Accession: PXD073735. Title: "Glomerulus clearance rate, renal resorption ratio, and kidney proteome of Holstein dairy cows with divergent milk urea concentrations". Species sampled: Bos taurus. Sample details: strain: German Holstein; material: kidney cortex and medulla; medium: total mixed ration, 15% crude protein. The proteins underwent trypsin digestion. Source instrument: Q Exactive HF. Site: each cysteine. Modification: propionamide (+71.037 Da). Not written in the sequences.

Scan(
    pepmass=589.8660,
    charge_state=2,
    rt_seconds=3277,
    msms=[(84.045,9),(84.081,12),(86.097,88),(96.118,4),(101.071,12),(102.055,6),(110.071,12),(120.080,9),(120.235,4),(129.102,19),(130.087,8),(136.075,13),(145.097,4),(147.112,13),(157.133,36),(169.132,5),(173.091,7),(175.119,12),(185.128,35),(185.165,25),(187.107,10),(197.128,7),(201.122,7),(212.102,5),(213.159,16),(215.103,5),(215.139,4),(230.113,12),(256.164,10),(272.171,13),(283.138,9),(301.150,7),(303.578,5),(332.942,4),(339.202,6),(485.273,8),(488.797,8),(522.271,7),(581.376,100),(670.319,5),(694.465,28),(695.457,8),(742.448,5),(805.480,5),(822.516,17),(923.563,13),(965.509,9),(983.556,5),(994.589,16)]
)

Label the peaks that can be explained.
immonium Q-NH3 at 84.045 | immonium L/I at 86.097 | immonium Q at 101.071 | internal AT-CO at 145.097 | a2 at 157.133 | internal PV-CO at 169.132 | internal AT at 173.091 | y1 at 175.119 | b2 at 185.128 | internal VL-CO at 185.165 | internal PV at 197.128 | internal TQ-H2O at 212.102 | internal VL at 213.159 | internal TQ at 230.113 | b3 at 256.164 | y2 at 272.171 | internal ATQ-H2O at 283.138 | internal ATQ at 301.150 | b4-H2O at 339.202 | b5 at 485.273 | y9-H2O^2 at 488.797 | y5 at 581.376 | y6 at 694.465 | y7-NH3 at 805.480 | y7 at 822.516 | y8 at 923.563 | y9 at 994.589

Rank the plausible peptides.
1) ALATQLPVLPR 99%

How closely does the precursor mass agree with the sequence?
Error in ppm: -0.7 (calculated m/z 589.8664).